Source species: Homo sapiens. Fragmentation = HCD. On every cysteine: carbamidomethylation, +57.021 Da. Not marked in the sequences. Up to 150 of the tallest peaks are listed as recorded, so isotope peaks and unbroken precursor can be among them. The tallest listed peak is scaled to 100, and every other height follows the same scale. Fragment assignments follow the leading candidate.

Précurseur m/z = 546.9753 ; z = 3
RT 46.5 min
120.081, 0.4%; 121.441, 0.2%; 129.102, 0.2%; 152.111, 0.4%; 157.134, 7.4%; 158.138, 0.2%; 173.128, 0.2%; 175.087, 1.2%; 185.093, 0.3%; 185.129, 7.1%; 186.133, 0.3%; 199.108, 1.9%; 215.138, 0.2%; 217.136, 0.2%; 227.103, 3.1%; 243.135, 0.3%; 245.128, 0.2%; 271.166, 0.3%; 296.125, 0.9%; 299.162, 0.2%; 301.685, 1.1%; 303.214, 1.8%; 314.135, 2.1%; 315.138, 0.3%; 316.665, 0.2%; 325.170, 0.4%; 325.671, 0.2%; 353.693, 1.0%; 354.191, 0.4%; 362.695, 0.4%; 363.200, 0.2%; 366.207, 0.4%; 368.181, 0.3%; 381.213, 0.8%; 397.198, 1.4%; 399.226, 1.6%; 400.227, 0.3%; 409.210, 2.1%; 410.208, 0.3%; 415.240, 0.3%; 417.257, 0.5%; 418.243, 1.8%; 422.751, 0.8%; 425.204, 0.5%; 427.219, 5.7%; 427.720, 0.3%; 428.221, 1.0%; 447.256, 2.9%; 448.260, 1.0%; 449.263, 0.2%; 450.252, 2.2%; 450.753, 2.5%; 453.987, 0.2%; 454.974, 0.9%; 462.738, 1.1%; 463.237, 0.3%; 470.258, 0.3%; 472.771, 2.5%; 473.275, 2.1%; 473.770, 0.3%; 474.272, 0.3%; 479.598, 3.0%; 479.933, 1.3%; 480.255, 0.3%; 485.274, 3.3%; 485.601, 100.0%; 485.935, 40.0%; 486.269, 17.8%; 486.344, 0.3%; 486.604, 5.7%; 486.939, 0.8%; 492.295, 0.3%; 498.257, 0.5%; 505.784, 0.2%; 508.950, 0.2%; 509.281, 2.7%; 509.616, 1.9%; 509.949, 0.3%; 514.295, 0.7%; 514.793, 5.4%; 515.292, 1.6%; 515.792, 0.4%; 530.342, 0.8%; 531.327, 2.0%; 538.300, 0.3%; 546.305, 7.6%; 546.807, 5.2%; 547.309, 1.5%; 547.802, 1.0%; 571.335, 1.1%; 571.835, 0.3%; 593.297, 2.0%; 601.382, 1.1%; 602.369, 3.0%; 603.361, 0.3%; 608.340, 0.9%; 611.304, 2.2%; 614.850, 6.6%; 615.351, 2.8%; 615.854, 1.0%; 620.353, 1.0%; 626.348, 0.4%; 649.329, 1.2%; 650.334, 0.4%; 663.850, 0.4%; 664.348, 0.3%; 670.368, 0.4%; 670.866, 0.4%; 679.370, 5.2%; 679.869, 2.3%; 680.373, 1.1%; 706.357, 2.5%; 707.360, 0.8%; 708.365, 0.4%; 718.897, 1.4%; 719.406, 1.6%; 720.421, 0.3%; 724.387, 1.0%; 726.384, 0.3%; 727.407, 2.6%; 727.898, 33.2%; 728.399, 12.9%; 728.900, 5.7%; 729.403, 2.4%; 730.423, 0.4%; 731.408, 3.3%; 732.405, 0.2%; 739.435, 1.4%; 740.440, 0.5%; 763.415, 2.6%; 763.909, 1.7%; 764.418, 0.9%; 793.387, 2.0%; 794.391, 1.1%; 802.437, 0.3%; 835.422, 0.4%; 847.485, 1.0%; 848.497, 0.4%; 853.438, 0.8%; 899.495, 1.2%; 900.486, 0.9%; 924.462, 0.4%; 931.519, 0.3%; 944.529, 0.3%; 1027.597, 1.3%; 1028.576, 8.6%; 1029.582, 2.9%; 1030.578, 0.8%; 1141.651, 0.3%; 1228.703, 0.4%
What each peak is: 303.214 (y2 +RK) | 152.111 (y2++) | 418.243 (y3 +N[+0.9840]) | 531.327 (y4 +L) | 602.369 (y5 +A) | 301.685 (y5++) | 731.408 (y6 +E) | 366.207 (y6++) | 422.751 (y7++ +L) | 931.519 (y8 +S) | 1028.576 (y9 +P) | 514.793 (y9++) | 1141.651 (y10 +I) | 571.335 (y10++) | 1228.703 (y11 +S) | 614.850 (y11++) | 679.370 (y12++ +E) | 727.898 (y13++ +P) | 485.601 (y13+++) | 763.415 (y14++ +A) | 509.281 (y14+++) | 185.129 (b2 +IA) | 498.257 (b5 +PES) | 129.102 (y1-H2O) | 514.295 (y4-NH3) | 505.784 (y9-H2O++) | 670.368 (y12-H2O++) | 718.897 (y13-H2O++) | 157.134 (a2) | 296.125 (PES-H2O internal) | 314.135 (PES internal) | 427.219 (PESI internal) | 611.304 (PESIPS internal) | 158.138 (a2 M+1) | 186.133 (b2 M+1) | 315.138 (PES internal M+1) | 428.221 (PESI internal M+1) | 485.935 (y13+++ M+1) | 486.269 (y13+++ M+2) | 486.604 (y13+++ M+3) | 509.616 (y14+++ M+1) | 509.949 (y14+++ M+2) | 515.292 (y9++ M+1) | 515.792 (y9++ M+2) | 571.835 (y10++ M+1) | 615.351 (y11++ M+1) | 615.854 (y11++ M+2) | 670.866 (y12-H2O++ M+1) | 679.869 (y12++ M+1) | 680.373 (y12++ M+2) | 728.399 (y13++ M+1) | 728.900 (y13++ M+2) | 729.403 (y13++ M+3) | 732.405 (y6 M+1) | 1029.582 (y9 M+1) | 1030.578 (y9 M+2)
Interpretation: IAPESIPSLEALN[+0.9840]RK, high
Mods: deamidation on N13
Monoisotopic mass: 1637.8988 Da
Precursor mass error: +3.2 ppm